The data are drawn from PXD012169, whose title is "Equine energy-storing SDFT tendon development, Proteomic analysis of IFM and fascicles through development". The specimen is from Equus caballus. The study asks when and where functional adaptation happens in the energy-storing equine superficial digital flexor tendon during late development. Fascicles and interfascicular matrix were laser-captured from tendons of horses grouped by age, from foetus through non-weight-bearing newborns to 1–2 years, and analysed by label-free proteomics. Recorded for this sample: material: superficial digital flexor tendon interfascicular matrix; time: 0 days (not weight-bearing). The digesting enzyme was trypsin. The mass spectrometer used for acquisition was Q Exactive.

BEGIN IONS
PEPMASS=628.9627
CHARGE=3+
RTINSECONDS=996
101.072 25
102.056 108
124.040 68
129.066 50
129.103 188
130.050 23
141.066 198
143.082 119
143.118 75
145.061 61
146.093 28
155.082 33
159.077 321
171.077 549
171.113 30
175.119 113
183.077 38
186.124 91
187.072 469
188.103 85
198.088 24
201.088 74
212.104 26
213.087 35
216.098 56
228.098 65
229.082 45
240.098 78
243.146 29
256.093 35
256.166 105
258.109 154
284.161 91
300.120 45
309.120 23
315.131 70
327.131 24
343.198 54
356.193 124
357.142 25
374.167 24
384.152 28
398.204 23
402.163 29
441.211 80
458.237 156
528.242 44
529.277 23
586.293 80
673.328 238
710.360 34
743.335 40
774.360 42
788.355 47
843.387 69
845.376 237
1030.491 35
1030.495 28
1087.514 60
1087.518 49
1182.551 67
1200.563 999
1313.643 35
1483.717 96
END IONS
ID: GEAGSP[+15.9949]GIP[+15.9949]GGKGDSGAPGER
Estimated confidence: fair
Precursor neutral mass: 1883.866 Da
Annotation:
ion	m/z
y13	1200.563
internal P[+15.9949]G	171.077
b2	187.072
a2	159.077
y7	673.328
y9	845.376
y4	458.237
b3	258.109
internal P[+15.9949]GGK	356.193
internal P[+15.9949]G-CO	143.082
y1	175.119
Imm-E	102.056
y16	1483.717
internal P[+15.9949]GI	284.161
internal GK	186.124
y4-NH3	441.211
y6	586.293
b3-H2O	240.098
internal GI-CO	143.118
internal EA	201.088
b4	315.131
y13-H2O	1182.551
internal P[+15.9949]GG	228.098
internal GS	145.061
y12	1087.514
internal AGS	216.098
internal AG	129.066
y8	788.355
internal P[+15.9949]GGKGD	528.242
internal EA-H2O	183.077
y11	1030.491
y14	1313.643
internal PG	155.082
internal GI	171.113
b5	402.163
internal GGK	243.146
b5-H2O	384.152
internal AG-CO	101.072
internal AGS-H2O	198.088
a5	374.167
y5	529.277